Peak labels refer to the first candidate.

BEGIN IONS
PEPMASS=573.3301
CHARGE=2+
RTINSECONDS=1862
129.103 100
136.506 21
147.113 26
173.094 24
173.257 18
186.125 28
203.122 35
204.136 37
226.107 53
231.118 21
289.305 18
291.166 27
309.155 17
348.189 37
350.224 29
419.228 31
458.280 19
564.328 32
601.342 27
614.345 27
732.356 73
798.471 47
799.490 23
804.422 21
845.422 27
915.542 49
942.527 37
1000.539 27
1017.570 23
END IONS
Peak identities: 129.10 y1-H2O | 147.11 y1 | 186.13 y2-H2O | 203.12 a2 | 204.14 y2 | 231.12 b2 | 291.17 y3 | 348.19 y4 | 419.23 y5 | 458.28 y9^2+ | 564.33 prec-H2O^2+ | 614.35 b5 | 798.47 b7 | 915.54 y9 | 942.53 b9
Best candidate: MVIRNIAGSGK
Probability: 99%
PTMs: none | Calculated mass: 1144.6387 Da | Error: +6.1 ppm | Matched intensity: 58% | Bonds covered: 7 of 10 | From protein: Alpha-1,4 glucan phosphorylase (PYGM, A0A6J0UG01) | Taxon: Pogona vitticeps | Stretches of unproven order: M1-V2, I3-N5

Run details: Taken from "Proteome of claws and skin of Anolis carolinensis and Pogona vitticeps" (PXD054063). Species in the dataset: Anolis carolinensis and Pogona vitticeps. Sample conditions: material: back skin. For digestion, trypsin was used. Run on Orbitrap Exploris 480, fragmented with HCD.